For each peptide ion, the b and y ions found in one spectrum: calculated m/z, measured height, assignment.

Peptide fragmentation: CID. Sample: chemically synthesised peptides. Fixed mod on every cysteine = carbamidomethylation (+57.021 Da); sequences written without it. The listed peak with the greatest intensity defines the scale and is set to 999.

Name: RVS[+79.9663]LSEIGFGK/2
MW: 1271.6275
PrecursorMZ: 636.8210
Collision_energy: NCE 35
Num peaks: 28
204.134 230 y2
256.177 210 b2
261.158 50 y5++
312.149 20 b5++
325.679 569 y6++
351.203 270 y3
376.671 20 b6++
408.224 729 y4
423.175 30 b3
425.737 20 y8++
433.213 10 b7++
509.236 20 y9++
521.308 999 y5
535.258 60 b9++
536.259 80 b4
558.770 110 y10++
563.768 80 b10++
623.291 120 b5
650.351 150 y6
737.383 410 y7
752.334 300 b6
850.467 609 y8
865.418 400 b7
922.439 200 b8
1017.465 220 y9
1069.508 390 b9
1116.534 20 y10
1126.529 210 b10

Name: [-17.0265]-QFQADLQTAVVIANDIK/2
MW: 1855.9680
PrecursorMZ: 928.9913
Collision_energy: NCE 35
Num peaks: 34
375.224 70 y3
387.166 190 b3
458.203 150 b4
489.267 250 y4
522.308 40 y10++
560.304 689 y5
573.230 549 b5
586.338 40 y11++
642.880 110 y12++
673.388 779 y6
686.314 539 b6
700.393 50 y13++
735.912 40 y14++
772.456 999 y7
799.941 170 y15++
814.373 100 b7
871.525 529 y8
873.475 200 y16++
915.421 320 b8
942.562 270 y9
986.458 220 b9
1043.609 350 y10
1085.526 829 b10
1171.668 280 y11
1184.595 519 b11
1284.752 100 y12
1297.679 549 b12
1368.716 180 b13
1399.779 30 y13
1470.816 20 y14
1482.759 20 b14
1597.786 40 b15
1598.875 20 y15
1710.870 50 b16

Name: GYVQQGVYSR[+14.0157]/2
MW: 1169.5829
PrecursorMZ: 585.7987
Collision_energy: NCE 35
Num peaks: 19
189.135 30 y1
221.092 180 b2
276.167 180 y2
320.160 310 b3
426.222 290 y7++
439.230 729 y3
448.219 160 b4
475.756 669 y8++
538.298 120 y4
557.288 20 y9++
576.278 679 b5
595.320 999 y5
633.299 60 b6
723.378 729 y6
732.367 390 b7
851.437 619 y7
895.431 170 b8
950.505 90 y8
982.463 60 b9

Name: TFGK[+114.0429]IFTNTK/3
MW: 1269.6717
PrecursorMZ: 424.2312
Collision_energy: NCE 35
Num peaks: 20
147.113 20 y1
232.129 20 y4++
248.160 30 y2
249.123 360 b2
274.645 80 b4++
306.145 360 b3
331.187 370 b5++
362.203 180 y3
404.721 290 b6++
455.245 60 b7++
463.251 470 y4
483.274 50 y7++
511.785 999 y8++
512.267 509 b8++
548.283 100 b4
562.790 20 b9++
585.319 140 y9++
610.320 589 y5
661.367 140 b5
723.404 80 y6

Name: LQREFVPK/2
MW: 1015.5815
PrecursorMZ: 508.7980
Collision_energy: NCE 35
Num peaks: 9
244.166 350 y2
343.234 10 y3
435.745 30 b7++
452.256 20 y7++
490.302 50 y4
527.294 50 b4
674.362 30 b5
773.430 999 b6
775.446 30 y6

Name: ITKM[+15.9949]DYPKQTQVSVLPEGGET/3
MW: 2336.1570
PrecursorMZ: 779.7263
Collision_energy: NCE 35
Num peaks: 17
589.246 300 y6
605.296 20 b5
675.840 60 b11++
702.330 210 y7
725.374 210 b12++
768.360 70 b6
768.890 40 b13++
801.399 10 y8
818.424 470 b14++
866.941 50 y16++
874.966 999 b15++
888.431 60 y9
923.493 10 b16++
987.499 80 y10
1016.525 50 b18++
1045.035 110 b19++
1109.557 190 b20++